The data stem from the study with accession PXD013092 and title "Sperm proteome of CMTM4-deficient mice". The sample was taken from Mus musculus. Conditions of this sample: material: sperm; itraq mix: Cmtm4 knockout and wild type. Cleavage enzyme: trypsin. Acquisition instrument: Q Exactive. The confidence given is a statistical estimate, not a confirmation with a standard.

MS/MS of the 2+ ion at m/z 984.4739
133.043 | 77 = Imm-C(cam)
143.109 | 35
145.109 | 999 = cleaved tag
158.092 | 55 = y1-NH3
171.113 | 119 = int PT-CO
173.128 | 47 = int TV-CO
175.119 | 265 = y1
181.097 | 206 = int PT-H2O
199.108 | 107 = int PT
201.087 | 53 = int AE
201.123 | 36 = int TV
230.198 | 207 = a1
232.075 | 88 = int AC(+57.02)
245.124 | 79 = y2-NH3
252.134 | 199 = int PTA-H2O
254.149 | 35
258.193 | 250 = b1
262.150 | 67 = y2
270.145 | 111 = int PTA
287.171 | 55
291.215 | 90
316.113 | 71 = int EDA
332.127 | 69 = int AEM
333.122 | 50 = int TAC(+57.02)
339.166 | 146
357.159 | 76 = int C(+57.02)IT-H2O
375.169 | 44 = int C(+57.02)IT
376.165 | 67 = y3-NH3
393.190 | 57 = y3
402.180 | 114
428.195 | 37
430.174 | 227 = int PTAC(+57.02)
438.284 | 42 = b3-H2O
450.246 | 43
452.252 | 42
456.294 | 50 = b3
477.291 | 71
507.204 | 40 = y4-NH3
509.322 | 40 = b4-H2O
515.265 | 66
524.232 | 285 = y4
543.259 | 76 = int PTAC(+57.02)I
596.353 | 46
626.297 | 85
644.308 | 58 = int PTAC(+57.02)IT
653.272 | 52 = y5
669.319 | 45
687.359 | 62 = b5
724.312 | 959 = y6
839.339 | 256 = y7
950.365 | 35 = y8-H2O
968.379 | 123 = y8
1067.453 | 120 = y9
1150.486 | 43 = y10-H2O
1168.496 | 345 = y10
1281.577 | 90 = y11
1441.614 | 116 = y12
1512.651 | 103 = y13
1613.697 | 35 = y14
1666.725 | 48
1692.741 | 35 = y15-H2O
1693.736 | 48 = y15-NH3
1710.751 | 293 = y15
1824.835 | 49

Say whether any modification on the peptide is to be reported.
Yes (an iTRAQ 4-plex tag on the N-terminus and carbamidomethylation on C5).

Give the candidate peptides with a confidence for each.
(+144.10)-IPTAC(+57.02)ITVEDAEMMSR
Posterior probability: 99%

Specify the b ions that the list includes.
b1, b3 and b5.